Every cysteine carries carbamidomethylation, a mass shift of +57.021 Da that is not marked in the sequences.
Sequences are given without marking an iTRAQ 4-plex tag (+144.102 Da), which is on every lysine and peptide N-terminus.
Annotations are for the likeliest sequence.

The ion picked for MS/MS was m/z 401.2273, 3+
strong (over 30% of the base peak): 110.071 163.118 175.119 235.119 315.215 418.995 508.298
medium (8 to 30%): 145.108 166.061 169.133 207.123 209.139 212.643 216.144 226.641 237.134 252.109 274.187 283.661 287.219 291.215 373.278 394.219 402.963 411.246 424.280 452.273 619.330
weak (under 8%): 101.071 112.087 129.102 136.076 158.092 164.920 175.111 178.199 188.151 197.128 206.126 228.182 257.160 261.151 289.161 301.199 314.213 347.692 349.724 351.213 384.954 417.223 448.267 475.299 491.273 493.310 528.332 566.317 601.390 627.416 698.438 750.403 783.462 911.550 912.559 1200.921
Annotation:
ion	m/z
y1	175.12
y2	274.19
y3	411.25
y3(2+)	206.13
y4	508.30
y6	750.40
b1	216.14
b2	315.22
b3	452.27
b3(2+)	226.64
b4	566.32
b4(2+)	283.66
b5(2+)	347.69
y1-NH3	158.09
y2-NH3	257.16
y3-NH3	394.22
y4-NH3	491.27
y5-NH3	619.33
a1	188.15
a2	287.22
a3	424.28
internal-PH-CO	207.12
internal-VH-CO	209.14
internal-PH	235.12
internal-VH	237.13
internal-HN	252.11
immonium Q	101.07
immonium H	110.07
immonium R-NH3	112.09
cleaved tag	145.11
Shortlist:
1. AVHNQPHVR (99%)
Elemental formula: C49[13C]3H84N19[15N]O13
Mass error: +0.2 ppm
Protein match: Sulfite oxidase, mitochondrial (Suox, Q8R086)
Peptide ends: one end was not made by the enzyme
Order not shown by the fragments: none

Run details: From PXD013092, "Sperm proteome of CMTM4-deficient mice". In terms of species, the sample is from Mus musculus. Recorded for this sample: material: sperm; itraq mix: Cmtm4 knockout and wild type. Enzymatic digestion was performed using trypsin. Spectra from Q Exactive.